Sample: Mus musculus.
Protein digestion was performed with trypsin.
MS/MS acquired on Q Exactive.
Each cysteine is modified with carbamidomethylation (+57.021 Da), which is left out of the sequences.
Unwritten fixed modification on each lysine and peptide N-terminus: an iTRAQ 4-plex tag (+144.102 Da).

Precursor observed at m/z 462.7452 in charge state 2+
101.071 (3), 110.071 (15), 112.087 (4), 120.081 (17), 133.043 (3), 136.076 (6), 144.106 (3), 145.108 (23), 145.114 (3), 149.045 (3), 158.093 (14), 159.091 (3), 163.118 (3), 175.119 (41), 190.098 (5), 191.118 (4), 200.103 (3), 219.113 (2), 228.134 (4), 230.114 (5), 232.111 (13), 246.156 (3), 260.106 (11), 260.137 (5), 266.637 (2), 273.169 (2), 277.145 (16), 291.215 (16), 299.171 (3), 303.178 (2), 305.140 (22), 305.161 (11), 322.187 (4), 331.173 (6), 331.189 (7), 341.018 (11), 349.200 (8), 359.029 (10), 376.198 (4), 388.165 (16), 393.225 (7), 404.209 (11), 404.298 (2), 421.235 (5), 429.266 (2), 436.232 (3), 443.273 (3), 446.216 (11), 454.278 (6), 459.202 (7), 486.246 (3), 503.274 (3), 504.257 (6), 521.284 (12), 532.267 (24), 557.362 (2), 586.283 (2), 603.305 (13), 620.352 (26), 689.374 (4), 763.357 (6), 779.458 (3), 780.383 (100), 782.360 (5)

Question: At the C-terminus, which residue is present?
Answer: R, that is, arginine.

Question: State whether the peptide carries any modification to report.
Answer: None.

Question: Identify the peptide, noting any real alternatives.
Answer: {"MAGQAFR": "highly likely"}

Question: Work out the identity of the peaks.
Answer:
m/z 101.071: immonium Q
m/z 112.087: immonium R-NH3
m/z 120.081: immonium F
m/z 145.108: cleaved tag
m/z 158.093: y1-NH3
m/z 175.119: y1
m/z 305.161: y2-NH3
m/z 322.187: y2
m/z 376.198: y3-NH3
m/z 393.225: y3
m/z 404.209: b3
m/z 503.274: y4-H2O
m/z 504.257: y4-NH3
m/z 521.284: y4
m/z 532.267: b4
m/z 586.283: b5-NH3
m/z 603.305: b5

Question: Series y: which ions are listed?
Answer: y1, y2, y3 and y4.

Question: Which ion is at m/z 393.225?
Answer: At m/z 393.225 the ion is y3, which denotes the last 3 residues (AFR), charge 1+.

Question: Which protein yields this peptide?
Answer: 10 kDa heat shock protein, mitochondrial (Hspe1, Q64433), residues 1 to 7; the same sequence is also encoded elsewhere (other genes: 1).